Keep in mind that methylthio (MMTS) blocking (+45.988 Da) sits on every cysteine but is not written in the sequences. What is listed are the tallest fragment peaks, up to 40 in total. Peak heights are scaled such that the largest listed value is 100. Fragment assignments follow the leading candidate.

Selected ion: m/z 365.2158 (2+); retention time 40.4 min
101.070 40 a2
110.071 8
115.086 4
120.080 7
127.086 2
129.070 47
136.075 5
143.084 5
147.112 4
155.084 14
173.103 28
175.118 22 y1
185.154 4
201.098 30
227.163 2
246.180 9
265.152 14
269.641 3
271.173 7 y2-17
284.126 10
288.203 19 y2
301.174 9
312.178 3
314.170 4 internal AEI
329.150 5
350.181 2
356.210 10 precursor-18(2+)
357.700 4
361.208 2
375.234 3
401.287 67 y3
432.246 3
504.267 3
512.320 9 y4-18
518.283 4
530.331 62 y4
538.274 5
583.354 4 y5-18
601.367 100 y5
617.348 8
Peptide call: GAAEIIR (confidence 0.99)
Mass error: -1.4 ppm
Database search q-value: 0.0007
Measured neutral mass: 728.417 Da
Order taken from the database: G1-A2

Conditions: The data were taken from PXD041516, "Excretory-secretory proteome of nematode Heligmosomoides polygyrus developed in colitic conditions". Source organism: Heligmosomoides polygyrus bakeri. Sample details: material: excretory-secretory products; time: L4 stage (6 days post infection). Proteins were digested with trypsin. The spectra were recorded on LTQ Orbitrap Elite.